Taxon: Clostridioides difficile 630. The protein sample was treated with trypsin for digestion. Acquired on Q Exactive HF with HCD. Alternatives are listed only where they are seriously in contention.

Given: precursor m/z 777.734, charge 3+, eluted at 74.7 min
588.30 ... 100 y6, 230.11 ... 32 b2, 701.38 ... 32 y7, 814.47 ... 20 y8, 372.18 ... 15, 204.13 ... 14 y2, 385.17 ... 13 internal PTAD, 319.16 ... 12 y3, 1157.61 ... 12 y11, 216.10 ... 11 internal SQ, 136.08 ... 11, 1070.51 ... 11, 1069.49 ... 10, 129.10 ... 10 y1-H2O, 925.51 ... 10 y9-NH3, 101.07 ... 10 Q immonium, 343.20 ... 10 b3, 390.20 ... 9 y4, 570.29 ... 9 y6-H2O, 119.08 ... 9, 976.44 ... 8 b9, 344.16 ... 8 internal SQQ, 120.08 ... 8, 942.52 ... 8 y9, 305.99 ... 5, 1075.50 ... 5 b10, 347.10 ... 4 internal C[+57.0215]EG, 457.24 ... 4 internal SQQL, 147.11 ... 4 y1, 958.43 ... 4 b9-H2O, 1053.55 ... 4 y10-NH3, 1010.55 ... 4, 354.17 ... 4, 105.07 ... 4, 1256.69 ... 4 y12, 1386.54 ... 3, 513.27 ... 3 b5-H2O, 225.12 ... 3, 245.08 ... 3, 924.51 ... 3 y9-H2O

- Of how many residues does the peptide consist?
  A total of 22 residues.

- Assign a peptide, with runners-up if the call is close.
  TQLSTVC[+57.0215]EGVVSQQLLPTADGK, probability 99%

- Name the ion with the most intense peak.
  m/z 588.30 represents y6, namely the last 6 residues (PTADGK), charge 1+.

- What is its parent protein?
  Twitching motility protein PilT (CD630_35050, Q181A4), residues 254 to 275.

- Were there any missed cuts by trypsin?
  There are none.